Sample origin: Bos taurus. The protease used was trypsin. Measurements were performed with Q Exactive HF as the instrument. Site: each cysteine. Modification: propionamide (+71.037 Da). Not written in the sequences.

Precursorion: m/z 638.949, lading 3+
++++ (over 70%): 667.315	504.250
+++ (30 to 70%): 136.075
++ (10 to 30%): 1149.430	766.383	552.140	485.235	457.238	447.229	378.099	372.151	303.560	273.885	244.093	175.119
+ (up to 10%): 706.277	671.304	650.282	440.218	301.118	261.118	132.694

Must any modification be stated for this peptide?
Yes - oxidation on M8.

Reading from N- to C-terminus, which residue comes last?
R (arginine).

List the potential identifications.
AGDQIICM(ox)DDVYGGTNR - 99%

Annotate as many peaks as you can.
136.075 -> imm Y, 175.119 -> y1, 244.093 -> b3, 372.151 -> b4, 378.099 -> M(ox)DD internal, 447.229 -> y4, 457.238 -> a5, 485.235 -> b5, 504.250 -> y5, 552.140 -> CM(ox)DD internal, 650.282 -> y6-NH3, 667.315 -> y6, 766.383 -> y7

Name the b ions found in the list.
b3, b4 and b5.

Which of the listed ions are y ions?
y1, y4, y5, y6 and y7.

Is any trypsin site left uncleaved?
The peptide contains none.

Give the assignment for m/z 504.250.
mz=504.250; ion=y5; description=the last 5 residues (GGTNR), charge 1+